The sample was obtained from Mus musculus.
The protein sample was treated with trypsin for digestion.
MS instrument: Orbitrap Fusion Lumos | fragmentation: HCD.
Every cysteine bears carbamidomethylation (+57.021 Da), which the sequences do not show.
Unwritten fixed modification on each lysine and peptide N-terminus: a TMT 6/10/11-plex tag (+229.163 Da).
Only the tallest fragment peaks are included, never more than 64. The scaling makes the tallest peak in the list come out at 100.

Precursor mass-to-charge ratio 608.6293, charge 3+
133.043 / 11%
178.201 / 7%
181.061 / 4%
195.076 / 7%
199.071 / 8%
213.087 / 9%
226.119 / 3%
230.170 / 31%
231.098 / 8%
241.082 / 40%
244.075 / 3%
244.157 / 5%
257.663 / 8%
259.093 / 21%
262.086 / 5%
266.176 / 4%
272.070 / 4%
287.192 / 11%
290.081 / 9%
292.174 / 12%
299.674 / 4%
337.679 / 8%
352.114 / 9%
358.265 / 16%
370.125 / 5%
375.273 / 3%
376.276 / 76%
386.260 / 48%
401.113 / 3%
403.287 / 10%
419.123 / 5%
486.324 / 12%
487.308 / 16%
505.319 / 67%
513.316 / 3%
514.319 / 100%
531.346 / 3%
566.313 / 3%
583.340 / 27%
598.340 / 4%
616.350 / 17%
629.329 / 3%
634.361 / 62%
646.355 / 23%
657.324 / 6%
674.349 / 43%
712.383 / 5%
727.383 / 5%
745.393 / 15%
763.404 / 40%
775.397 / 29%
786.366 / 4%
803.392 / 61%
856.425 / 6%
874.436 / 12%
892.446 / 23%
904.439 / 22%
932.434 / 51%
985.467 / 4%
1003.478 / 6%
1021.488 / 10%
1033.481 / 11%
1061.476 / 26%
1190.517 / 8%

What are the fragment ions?
imm(C(cam)): 133.043
whole tag: 230.170
internal EE-CO: 231.098
internal EE-H2O: 241.082
y2-H2O++: 244.157
internal EE: 259.093
internal CE-CO: 262.086
internal CE-H2O: 272.070
b1: 287.192
internal CE: 290.081
a2: 358.265
y1: 376.276
b2: 386.260
internal CEE-H2O: 401.113
internal CEE: 419.123
a3: 486.324
y2-H2O: 487.308
y2: 505.319
b3: 514.319
y3-H2O: 616.350
y3: 634.361
a4: 646.355
b4-NH3: 657.324
b4: 674.349
y4-H2O: 745.393
y4: 763.404
a5: 775.397
b5-NH3: 786.366
b5: 803.392
y5-H2O: 874.436
y5: 892.446
a6: 904.439
b6: 932.434
y6-H2O: 1003.478
y6: 1021.488
a7: 1033.481
b7: 1061.476
b8: 1190.517

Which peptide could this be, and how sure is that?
{"GVQCEEEEEEK": "near certain"}

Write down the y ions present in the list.
y1, y2, y3, y4, y5 and y6.

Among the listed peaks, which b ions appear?
b1, b2, b3, b4, b5, b6, b7 and b8.

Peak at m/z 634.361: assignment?
The peak at m/z 634.361 belongs to y3, i.e. the last 3 residues (EEK), charge 1+.

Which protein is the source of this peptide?
Gephyrin (Gphn, Q8BUV3), residues 209 to 219.